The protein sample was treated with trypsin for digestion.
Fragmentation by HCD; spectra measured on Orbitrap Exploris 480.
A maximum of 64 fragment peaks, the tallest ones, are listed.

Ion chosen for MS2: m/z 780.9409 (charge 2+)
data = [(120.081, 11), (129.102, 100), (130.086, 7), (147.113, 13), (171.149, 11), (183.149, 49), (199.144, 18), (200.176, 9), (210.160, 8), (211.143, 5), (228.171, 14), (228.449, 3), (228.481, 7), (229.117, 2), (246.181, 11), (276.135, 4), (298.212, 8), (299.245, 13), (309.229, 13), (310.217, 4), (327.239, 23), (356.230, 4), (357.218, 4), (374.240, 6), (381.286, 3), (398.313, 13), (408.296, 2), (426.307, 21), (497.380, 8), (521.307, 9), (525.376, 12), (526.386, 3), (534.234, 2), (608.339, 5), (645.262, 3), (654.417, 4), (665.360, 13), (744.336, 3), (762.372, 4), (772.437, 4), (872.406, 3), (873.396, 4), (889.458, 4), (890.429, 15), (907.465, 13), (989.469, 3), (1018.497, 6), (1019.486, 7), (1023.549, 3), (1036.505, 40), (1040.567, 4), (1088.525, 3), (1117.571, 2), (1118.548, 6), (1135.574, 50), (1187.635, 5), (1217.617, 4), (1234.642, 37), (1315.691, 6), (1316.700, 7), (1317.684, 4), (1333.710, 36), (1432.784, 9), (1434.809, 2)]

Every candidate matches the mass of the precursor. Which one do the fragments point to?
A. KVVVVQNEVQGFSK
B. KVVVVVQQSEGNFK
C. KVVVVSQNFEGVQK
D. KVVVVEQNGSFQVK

D

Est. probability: 99%
What each peak is: y(1) = 147.113; y(2) = 246.181; y(3) = 374.240; y(4) = 521.307; y(5) = 608.339; y(6) = 665.360; y(8) = 907.465; y(9) = 1036.505; y(10) = 1135.574; y(11) = 1234.642; y(12) = 1333.710; y(13) = 1432.784; b(2) = 228.171; b(3) = 327.239; b(4) = 426.307; b(5) = 525.376; b(6) = 654.417; b(10) = 1040.567; b(11) = 1187.635; b(12) = 1315.691; y(1)-H2O = 129.102; y(1)-NH3 = 130.086; y(3)-H2O = 356.230; y(7)-NH3 = 762.372; y(8)-H2O = 889.458; y(8)-NH3 = 890.429; y(9)-H2O = 1018.497; y(9)-NH3 = 1019.486; y(10)-H2O = 1117.571; y(10)-NH3 = 1118.548; y(11)-NH3 = 1217.617; b(2)-H2O = 210.160; b(2)-NH3 = 211.143; b(3)-H2O = 309.229; b(4)-H2O = 408.296; b(10)-NH3 = 1023.549; a(2) = 200.176; a(3) = 299.245; a(4) = 398.313; a(5) = 497.380; int. VV-CO = 171.149; int. VV = 199.144; int. VE = 229.117; int. FQ = 276.135; int. VVV = 298.212; imm. F = 120.081; b(12) M+1 = 1316.700